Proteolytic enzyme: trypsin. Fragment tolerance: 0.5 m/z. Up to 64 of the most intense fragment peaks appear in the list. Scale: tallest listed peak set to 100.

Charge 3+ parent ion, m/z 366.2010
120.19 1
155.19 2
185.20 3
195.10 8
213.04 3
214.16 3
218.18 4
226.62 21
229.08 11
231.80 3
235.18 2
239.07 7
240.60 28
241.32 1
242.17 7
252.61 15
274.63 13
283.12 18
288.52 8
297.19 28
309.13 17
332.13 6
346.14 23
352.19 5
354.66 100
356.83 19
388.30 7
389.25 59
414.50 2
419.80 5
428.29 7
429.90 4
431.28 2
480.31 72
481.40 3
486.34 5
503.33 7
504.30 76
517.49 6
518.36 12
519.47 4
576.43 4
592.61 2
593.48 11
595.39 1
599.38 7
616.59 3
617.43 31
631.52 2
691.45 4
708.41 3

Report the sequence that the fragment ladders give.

The precursor at m/z 366.2010 with charge 3+ has a neutral mass of 1095.581 Da.

y ladder (C-terminus first), start = water + proton (19.018):
y(n) 155.19: +136.17 = a gap, left open
y(n) 242.17: +86.98 = S
y(n) 389.25: +147.08 = F
y(n) 504.30: +115.05 = D
y(n) 617.43: +113.13 = L/I
Last y ion to whole peptide (MH+): 479.16 = a gap, left open

Reading the b ions from the N-terminus, with a proton (1.007) as the start:
b2 239.07: +238.06 = possibly H + T
b3 352.19: +113.12 = L/I
b4 480.31: +128.12 = K/Q
b5 593.48: +113.17 = L/I
b6 708.41: +114.93 = D
Subtract the last b ion from the whole peptide (MH+, less water): 370.17 = a gap, left open

That gives [238.06 Da]L(K/Q)LDFS[136.17 Da]; these steps do not settle the rest. I and L are not distinguished.

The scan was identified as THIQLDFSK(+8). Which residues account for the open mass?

TH weighs 238.107, for the gap of 238.06.
K(+8) weighs 136.109, for the gap of 136.17.
The peptide's calculated mass is 1095.580 Da.

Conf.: 99%
Assigned peaks:
- 155.19: y1+
- 239.07: b2+
- 240.60: b4++
- 242.17: y2+
- 252.61: y4++
- 297.19: b5++
- 309.13: y5++
- 352.19: b3+
- 354.66: b6++
- 389.25: y3+
- 428.29: b7++
- 429.90: y7++
- 480.31: b4+
- 481.40: b4+ isotope
- 504.30: y4+
- 593.48: b5+
- 599.38: y5-H2O+
- 617.43: y5+
- 708.41: b6+